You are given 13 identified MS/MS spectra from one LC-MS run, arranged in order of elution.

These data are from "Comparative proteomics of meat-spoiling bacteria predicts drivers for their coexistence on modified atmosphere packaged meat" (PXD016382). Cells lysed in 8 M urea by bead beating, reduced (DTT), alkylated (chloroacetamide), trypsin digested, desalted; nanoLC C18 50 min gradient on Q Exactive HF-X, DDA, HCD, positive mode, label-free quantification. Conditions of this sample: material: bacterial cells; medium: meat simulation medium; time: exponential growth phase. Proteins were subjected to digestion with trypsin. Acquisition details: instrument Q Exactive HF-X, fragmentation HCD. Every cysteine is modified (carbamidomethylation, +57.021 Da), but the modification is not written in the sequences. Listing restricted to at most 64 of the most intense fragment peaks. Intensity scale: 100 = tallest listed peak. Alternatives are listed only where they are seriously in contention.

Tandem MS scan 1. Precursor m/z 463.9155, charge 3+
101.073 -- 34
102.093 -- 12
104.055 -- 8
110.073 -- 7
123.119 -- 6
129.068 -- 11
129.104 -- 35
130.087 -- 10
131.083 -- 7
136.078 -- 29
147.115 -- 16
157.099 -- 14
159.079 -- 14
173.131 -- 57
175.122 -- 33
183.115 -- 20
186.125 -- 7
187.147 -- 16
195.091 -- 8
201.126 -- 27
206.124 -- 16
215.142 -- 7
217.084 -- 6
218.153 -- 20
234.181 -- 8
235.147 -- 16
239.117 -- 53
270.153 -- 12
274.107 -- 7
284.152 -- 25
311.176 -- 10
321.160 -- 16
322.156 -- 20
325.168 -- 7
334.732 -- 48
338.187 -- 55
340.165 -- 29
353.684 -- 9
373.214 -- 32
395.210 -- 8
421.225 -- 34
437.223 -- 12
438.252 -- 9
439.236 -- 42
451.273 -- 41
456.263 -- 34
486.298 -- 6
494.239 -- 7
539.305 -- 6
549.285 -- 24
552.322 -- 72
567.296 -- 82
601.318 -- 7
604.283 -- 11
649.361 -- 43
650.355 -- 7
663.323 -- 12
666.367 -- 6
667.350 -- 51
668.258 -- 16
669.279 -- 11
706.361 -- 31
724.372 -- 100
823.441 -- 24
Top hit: THTVQVGDTLYR - 0.99
Peak annotations: 101.073 (imm Q); 110.073 (imm H); 129.104 (internal VG-CO); 136.078 (imm Y); 157.099 (internal VG); 173.131 (internal TV-CO); 175.122 (y1); 183.115 (internal TV-H2O); 187.147 (internal TL-CO); 201.126 (internal TV); 215.142 (internal TL); 217.084 (internal DT); 239.117 (b2); 274.107 (internal GDT); 284.152 (b5^2); 321.160 (y2-NH3); 322.156 (b3-H2O); 338.187 (y2); 340.165 (b3); 353.684 (b7-NH3^2); 421.225 (b4-H2O); 439.236 (b4); 451.273 (y3); 539.305 (a5); 549.285 (b5-H2O); 552.322 (y4); 567.296 (b5); 666.367 (b6); 667.350 (y5); 706.361 (b7-NH3); 724.372 (y6); 823.441 (y7)

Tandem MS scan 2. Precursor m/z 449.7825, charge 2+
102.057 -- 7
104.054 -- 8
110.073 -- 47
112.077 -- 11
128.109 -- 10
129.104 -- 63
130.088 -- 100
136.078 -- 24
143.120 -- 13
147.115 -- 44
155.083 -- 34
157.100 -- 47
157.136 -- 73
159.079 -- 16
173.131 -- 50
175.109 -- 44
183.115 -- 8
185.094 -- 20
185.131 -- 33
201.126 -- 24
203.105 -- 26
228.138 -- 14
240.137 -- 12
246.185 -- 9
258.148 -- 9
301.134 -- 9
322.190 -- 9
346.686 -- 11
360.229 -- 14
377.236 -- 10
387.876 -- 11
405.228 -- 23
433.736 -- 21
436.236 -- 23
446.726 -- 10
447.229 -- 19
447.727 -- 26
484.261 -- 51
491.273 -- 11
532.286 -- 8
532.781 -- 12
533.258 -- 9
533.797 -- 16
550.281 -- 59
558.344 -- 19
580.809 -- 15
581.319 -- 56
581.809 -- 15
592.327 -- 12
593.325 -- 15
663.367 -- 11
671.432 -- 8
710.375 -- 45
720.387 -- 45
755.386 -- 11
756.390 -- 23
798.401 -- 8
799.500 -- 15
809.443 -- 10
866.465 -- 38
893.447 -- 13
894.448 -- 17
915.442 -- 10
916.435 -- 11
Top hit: VGALANVVR - 0.85
Peak annotations: 129.104 (a2); 157.100 (b2); 228.138 (b3); 558.344 (y5); 671.432 (y6)

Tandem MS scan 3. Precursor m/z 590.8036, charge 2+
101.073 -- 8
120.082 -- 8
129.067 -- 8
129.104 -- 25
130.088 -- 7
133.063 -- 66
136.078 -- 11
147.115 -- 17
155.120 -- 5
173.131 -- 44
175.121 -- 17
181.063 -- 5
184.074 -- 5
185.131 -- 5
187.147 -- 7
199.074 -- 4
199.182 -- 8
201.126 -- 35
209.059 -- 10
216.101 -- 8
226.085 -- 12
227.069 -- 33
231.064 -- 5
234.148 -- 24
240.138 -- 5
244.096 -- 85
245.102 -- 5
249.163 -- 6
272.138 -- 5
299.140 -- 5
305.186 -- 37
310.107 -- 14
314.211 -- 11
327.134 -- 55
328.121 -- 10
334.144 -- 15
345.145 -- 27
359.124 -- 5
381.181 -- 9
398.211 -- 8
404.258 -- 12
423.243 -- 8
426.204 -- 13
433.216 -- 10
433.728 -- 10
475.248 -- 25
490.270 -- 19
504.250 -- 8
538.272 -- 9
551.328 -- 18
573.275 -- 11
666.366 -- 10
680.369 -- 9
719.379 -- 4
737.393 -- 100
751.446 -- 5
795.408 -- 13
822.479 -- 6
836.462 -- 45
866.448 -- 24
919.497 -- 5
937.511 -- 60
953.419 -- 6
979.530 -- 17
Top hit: DDQAIQISYK - 0.90
Peak annotations: 101.073 (imm Q); 129.104 (y1-H2O); 130.088 (y1-NH3); 136.078 (imm Y); 147.115 (y1); 231.064 (b2); 359.124 (b3); 751.446 (y6); 822.479 (y7)
Further peaks fit a co-eluting peptide: SLLAEKDFTR, 2+, precursor 590.33. Ions: 175.121 (y1); 201.126 (b2); 314.211 (b3); 423.243 (y3); 538.272 (y4); 666.366 (y5); 795.408 (y6); 866.448 (y7); 979.530 (y8)

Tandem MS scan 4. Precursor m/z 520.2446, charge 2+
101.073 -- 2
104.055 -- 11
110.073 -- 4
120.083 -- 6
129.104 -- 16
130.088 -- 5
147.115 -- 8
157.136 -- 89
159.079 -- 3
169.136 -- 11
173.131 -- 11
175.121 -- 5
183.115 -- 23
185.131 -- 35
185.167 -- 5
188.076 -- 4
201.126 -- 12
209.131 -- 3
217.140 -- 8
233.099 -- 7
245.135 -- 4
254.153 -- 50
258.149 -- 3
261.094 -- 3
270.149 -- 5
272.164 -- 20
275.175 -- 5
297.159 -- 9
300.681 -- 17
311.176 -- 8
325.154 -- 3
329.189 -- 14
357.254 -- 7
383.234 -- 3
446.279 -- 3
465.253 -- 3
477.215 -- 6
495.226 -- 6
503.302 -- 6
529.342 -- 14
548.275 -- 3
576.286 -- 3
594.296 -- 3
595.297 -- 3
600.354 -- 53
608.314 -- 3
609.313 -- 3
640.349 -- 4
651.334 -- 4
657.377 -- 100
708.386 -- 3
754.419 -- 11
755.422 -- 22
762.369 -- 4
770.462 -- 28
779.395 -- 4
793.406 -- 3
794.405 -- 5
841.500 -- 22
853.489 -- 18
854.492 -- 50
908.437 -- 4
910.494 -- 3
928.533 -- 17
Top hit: MEQWNGFK - 0.90
Peak annotations: 101.073 (imm Q); 104.055 (imm M); 120.083 (imm F); 129.104 (y1-H2O); 130.088 (y1-NH3); 147.115 (y1); 233.099 (a2); 261.094 (b2); 465.253 (y4); 651.334 (y5); 762.369 (y6-NH3); 779.395 (y6); 908.437 (y7)

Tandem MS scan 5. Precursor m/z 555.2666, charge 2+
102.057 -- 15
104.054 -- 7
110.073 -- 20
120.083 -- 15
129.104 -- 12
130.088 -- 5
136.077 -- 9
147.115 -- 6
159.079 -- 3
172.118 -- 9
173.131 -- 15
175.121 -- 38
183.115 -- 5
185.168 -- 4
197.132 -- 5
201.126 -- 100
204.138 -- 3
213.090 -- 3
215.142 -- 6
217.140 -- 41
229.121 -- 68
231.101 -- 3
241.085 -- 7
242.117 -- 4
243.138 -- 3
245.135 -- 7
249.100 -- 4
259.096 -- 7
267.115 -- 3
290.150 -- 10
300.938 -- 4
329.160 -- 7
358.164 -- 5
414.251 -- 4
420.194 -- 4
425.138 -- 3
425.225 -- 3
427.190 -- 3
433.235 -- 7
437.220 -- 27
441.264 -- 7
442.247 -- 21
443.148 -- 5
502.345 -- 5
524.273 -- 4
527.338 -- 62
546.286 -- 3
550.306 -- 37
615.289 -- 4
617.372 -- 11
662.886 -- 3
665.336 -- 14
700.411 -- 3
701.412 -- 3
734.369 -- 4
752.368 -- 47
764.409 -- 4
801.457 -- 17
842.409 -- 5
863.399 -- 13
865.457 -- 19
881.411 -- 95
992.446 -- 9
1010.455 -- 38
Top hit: VEESDLFDR - 0.99
Peak annotations: 102.057 (imm E); 120.083 (imm F); 175.121 (y1); 201.126 (a2); 229.121 (b2); 231.101 (internal EE-CO); 241.085 (internal EE-H2O); 259.096 (internal EE); 290.150 (y2); 358.164 (b3); 420.194 (y3-NH3); 427.190 (b4-H2O); 437.220 (y3); 550.306 (y4); 665.336 (y5); 752.368 (y6); 863.399 (y7-H2O); 881.411 (y7); 992.446 (y8-H2O); 1010.455 (y8)

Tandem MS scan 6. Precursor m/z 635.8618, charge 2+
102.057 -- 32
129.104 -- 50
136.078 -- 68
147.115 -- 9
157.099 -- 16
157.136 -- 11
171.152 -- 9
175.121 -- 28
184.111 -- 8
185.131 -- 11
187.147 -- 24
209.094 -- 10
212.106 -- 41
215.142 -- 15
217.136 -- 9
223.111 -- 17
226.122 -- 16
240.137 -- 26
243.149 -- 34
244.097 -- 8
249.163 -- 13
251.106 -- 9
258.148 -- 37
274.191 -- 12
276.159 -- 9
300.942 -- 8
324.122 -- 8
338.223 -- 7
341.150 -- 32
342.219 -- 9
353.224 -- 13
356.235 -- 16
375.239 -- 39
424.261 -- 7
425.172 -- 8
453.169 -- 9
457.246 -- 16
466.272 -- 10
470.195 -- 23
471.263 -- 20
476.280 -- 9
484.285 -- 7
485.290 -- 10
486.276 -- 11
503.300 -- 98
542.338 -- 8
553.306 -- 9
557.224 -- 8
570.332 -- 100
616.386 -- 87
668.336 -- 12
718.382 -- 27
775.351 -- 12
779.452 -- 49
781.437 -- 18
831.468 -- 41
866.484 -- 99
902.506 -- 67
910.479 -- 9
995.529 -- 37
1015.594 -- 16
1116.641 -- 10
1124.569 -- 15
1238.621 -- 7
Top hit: IADNIQIIENK - 0.90
Peak annotations: 147.115 (y1); 157.136 (a2); 185.131 (b2); 486.276 (y8^2)

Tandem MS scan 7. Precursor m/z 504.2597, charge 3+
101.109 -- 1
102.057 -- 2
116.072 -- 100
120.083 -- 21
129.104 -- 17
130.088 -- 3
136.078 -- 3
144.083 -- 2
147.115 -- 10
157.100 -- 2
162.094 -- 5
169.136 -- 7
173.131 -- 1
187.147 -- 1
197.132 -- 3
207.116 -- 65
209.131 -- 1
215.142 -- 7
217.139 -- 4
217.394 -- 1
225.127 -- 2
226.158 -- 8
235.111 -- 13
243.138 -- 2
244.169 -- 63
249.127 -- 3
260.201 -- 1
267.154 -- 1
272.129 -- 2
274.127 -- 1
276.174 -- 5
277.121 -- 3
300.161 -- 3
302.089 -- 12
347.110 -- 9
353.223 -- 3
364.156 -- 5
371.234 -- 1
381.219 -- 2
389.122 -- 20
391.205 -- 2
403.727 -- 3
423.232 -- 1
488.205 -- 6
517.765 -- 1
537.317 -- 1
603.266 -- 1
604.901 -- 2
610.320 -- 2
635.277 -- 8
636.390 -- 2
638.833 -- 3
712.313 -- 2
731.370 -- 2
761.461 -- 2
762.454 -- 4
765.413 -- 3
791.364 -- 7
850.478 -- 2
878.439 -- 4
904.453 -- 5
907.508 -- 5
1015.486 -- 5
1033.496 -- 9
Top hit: SFELGVFKEDDPK - 0.99
Peak annotations: 101.109 (imm K); 102.057 (imm E); 120.083 (imm F); 129.104 (y1-H2O); 130.088 (y1-NH3); 147.115 (y1); 207.116 (a2); 226.158 (y2-H2O); 235.111 (b2); 244.169 (y2); 300.161 (internal ELG); 364.156 (b3); 488.205 (internal KEDD); 517.765 (y9^2); 603.266 (y5); 638.833 (y11^2); 731.370 (y6); 878.439 (y7)

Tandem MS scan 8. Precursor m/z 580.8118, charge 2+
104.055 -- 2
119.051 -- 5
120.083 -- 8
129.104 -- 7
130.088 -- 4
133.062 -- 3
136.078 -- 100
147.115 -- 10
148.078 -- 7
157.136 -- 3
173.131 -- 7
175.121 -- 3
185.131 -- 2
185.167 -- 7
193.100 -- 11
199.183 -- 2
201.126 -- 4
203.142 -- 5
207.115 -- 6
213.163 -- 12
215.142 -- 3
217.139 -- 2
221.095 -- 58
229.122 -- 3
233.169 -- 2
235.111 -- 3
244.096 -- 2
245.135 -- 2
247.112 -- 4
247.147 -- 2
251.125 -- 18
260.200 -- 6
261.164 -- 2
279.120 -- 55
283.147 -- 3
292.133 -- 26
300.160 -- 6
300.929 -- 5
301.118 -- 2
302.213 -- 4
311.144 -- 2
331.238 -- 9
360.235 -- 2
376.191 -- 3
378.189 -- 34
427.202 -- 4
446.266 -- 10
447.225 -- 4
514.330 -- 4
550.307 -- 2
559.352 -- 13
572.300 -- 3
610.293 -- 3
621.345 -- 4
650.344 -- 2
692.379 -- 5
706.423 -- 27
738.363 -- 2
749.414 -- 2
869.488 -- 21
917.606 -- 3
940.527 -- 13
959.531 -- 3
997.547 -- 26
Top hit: YGAYFLDALK - 0.99
Peak annotations: 120.083 (imm F); 129.104 (y1-H2O); 130.088 (y1-NH3); 136.078 (imm Y); 147.115 (y1); 157.136 (internal AL-CO); 185.131 (internal AL); 193.100 (a2); 201.126 (internal LD-CO); 207.115 (internal AY-CO); 221.095 (b2); 229.122 (internal LD); 233.169 (internal FL-CO); 235.111 (internal AY); 260.200 (y2); 261.164 (internal FL); 283.147 (internal YF-CO); 292.133 (b3); 300.160 (internal LDA); 311.144 (internal YF); 331.238 (y3); 376.191 (internal FLD); 446.266 (y4); 559.352 (y5); 572.300 (parent-NH3^2); 706.423 (y6); 869.488 (y7); 940.527 (y8); 997.547 (y9)

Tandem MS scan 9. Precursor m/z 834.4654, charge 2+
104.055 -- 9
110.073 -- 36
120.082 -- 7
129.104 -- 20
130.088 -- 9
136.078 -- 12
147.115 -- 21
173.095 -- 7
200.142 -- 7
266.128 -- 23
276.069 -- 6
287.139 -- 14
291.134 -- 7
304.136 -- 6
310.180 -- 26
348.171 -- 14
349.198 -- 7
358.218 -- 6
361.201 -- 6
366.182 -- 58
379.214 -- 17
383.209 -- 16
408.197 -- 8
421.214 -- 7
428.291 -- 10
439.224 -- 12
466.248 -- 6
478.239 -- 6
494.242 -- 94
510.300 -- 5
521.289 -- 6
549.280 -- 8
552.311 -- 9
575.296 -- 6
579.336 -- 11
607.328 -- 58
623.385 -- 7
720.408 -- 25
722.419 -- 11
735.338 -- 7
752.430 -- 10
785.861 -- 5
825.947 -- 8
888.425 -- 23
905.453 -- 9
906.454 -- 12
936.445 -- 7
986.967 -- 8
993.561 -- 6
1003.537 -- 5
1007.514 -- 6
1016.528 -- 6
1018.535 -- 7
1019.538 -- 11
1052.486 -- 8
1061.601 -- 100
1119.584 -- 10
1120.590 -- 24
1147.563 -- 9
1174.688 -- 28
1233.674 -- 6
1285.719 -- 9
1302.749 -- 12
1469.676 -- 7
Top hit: DLHQIPEIGLLEYK - 0.99
Peak annotations: 110.073 (imm H); 129.104 (y1-H2O); 130.088 (y1-NH3); 136.078 (imm Y); 147.115 (y1); 266.128 (internal HQ); 310.180 (y2); 348.171 (b3-H2O); 366.182 (b3); 379.214 (internal LHQ); 421.214 (y3-H2O); 439.224 (y3); 466.248 (a4); 494.242 (b4); 510.300 (internal PEIGL); 552.311 (y4); 579.336 (y10-NH3^2); 607.328 (b5); 623.385 (internal PEIGLL); 720.408 (y12^2); 722.419 (y6); 825.947 (parent-NH3^2); 1003.537 (b9); 1061.601 (y9); 1174.688 (y10); 1285.719 (y11-NH3); 1302.749 (y11)
Further peaks fit a co-eluting peptide: ASDCLTLEQVAEAMK, 2+, precursor 833.41. Ions: 349.198 (y3); 478.239 (y4); 549.280 (y5); 905.453 (y8); 1018.535 (y9); 1119.584 (y10)

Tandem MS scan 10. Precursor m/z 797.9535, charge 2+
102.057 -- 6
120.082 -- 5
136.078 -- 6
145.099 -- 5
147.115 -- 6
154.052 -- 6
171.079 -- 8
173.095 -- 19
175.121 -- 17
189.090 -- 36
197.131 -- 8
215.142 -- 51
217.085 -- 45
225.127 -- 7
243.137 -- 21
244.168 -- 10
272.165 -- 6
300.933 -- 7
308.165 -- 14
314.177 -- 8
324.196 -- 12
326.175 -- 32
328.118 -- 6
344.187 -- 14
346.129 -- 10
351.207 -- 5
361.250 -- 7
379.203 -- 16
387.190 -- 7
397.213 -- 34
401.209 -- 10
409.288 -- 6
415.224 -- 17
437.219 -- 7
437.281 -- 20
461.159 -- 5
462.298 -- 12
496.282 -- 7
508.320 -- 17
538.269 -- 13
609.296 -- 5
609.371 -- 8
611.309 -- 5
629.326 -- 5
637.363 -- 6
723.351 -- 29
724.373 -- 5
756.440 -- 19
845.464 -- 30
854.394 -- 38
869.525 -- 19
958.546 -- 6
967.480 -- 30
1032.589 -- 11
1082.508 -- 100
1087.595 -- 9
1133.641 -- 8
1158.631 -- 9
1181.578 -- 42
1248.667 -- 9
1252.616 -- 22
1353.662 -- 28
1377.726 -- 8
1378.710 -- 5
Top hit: (pyro)-QVLLAEIPDFKNPK - 0.90
Peak annotations: 102.057 (imm E); 120.082 (imm F); 147.115 (y1); 244.168 (y2); 324.196 (b3); 409.288 (a4); 437.281 (b4); 508.320 (b5); 609.371 (a6); 637.363 (b6); 845.464 (y7); 958.546 (y8); 1087.595 (y9); 1158.631 (y10)
Further peaks fit a co-eluting peptide: EITAVDLMNATFDR, 2+, precursor 798.40. Ions: 175.121 (y1); 243.137 (b2); 344.187 (b3); 415.224 (b4); 437.219 (y3); 538.269 (y4); 629.326 (b6); 723.351 (y6); 854.394 (y7); 967.480 (y8); 1082.508 (y9); 1181.578 (y10); 1252.616 (y11); 1353.662 (y12)

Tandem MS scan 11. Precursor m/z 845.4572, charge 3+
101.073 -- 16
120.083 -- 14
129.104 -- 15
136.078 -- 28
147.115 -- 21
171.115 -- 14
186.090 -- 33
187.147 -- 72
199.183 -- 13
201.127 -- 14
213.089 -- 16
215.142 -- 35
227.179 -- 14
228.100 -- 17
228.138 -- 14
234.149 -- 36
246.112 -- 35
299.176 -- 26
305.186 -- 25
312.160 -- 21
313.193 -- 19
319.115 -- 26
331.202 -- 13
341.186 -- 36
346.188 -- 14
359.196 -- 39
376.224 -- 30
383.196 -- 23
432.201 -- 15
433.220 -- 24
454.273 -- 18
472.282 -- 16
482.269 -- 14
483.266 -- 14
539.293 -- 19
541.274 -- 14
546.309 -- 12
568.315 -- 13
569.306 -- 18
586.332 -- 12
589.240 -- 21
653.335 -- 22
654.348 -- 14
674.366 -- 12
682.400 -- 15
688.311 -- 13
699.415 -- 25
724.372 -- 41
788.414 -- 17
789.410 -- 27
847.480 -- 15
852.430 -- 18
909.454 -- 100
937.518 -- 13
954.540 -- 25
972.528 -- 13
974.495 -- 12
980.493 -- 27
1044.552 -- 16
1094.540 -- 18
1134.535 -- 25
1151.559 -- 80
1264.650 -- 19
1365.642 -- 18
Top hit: SGTIINLSSVIGQIGNAGQANYAASK - 0.99
Peak annotations: 101.073 (imm Q); 129.104 (y1-H2O); 136.078 (imm Y); 147.115 (y1); 171.115 (internal IG); 186.090 (internal GQ); 187.147 (internal TI-CO); 199.183 (internal II-CO); 201.127 (internal LS); 215.142 (internal TI); 227.179 (internal II); 228.100 (b3-H2O); 228.138 (internal IN); 234.149 (y2); 246.112 (b3); 299.176 (internal IGQ); 305.186 (y3); 331.202 (a4); 341.186 (b4-H2O); 359.196 (b4); 376.224 (y4); 454.273 (b5-H2O); 472.282 (b5); 539.293 (y5); 568.315 (b6-H2O); 569.306 (b6-NH3); 586.332 (b6); 653.335 (y6); 699.415 (b7); 724.372 (y7); 852.430 (y8); 909.454 (y9); 954.540 (b10-H2O); 980.493 (y10); 1094.540 (y11); 1134.535 (y12-NH3); 1151.559 (y12); 1264.650 (y13)

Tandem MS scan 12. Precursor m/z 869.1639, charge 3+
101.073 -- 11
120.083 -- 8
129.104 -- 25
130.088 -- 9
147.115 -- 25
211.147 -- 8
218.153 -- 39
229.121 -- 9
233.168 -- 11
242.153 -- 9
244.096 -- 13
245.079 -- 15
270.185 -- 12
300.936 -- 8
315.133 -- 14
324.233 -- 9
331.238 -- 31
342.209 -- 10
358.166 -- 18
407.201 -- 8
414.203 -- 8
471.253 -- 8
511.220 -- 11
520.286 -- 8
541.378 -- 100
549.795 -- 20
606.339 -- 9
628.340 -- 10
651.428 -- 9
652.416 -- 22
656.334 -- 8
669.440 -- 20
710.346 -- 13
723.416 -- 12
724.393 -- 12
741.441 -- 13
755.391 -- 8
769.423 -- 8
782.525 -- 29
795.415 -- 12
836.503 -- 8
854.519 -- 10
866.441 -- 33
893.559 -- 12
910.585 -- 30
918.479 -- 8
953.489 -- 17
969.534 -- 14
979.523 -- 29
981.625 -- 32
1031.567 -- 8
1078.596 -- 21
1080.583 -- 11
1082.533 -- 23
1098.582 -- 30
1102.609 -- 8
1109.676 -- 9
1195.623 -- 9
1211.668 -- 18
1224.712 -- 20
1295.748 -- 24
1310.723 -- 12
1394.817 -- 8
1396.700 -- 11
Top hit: ELKEQIIDEIVADQAQLQPILAK - 0.99
Peak annotations: 101.073 (imm Q); 129.104 (y1-H2O); 130.088 (y1-NH3); 147.115 (y1); 211.147 (internal PI); 218.153 (y2); 229.121 (internal ID); 242.153 (internal QI); 244.096 (internal DQ); 245.079 (internal DE); 315.133 (internal ADQ); 324.233 (internal PIL); 331.238 (y3); 342.209 (internal IID); 358.166 (internal IDE); 414.203 (internal VADQ); 471.253 (internal IIDE); 541.378 (y5); 549.795 (b9^2); 606.339 (b10^2); 628.340 (b5); 652.416 (y6-NH3); 669.440 (y6); 723.416 (b6-H2O); 724.393 (b6-NH3); 782.525 (y7); 836.503 (b7-H2O); 893.559 (y8-NH3); 910.585 (y8); 969.534 (b8); 981.625 (y9); 1098.582 (b9); 1109.676 (y10); 1211.668 (b10); 1224.712 (y11); 1295.748 (y12); 1394.817 (y13)

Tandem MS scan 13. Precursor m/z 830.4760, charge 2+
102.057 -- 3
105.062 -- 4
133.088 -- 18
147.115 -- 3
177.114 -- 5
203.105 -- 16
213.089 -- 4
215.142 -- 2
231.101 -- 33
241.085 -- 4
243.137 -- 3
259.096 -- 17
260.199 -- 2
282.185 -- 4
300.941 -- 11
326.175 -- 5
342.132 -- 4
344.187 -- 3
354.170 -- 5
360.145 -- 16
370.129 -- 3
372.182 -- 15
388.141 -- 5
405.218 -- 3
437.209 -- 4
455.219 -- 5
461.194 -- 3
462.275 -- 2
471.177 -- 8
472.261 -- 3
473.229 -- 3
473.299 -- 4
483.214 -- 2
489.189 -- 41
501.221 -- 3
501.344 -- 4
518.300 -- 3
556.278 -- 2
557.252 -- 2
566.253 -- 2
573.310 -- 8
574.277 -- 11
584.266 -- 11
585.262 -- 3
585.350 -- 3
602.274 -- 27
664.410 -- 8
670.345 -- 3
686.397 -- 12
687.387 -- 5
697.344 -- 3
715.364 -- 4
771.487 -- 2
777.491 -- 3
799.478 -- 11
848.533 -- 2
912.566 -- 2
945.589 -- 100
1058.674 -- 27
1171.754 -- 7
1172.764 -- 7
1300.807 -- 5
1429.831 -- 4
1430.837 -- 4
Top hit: TEEEIIPAIYQLLK - 0.99
Peak annotations: 102.057 (imm E); 147.115 (y1); 203.105 (a2); 213.089 (b2-H2O); 215.142 (internal EI-CO); 231.101 (b2); 241.085 (internal EE-H2O); 243.137 (internal EI); 259.096 (internal EE); 260.199 (y2); 282.185 (internal IPA); 342.132 (b3-H2O); 354.170 (internal EEI-H2O); 360.145 (b3); 370.129 (internal EEE-H2O); 372.182 (internal EEI); 388.141 (internal EEE); 405.218 (internal IYQ); 461.194 (a4); 471.177 (b4-H2O); 473.299 (y8^2); 489.189 (b4); 501.344 (y4); 518.300 (internal IYQL); 573.310 (internal PAIYQ); 574.277 (a5); 584.266 (b5-H2O); 602.274 (b5); 664.410 (y5); 686.397 (internal PAIYQL); 697.344 (b6-H2O); 715.364 (b6); 777.491 (y6); 848.533 (y7); 945.589 (y8); 1058.674 (y9); 1171.754 (y10); 1172.764 (y10 M+1); 1300.807 (y11); 1429.831 (y12); 1430.837 (y12 M+1)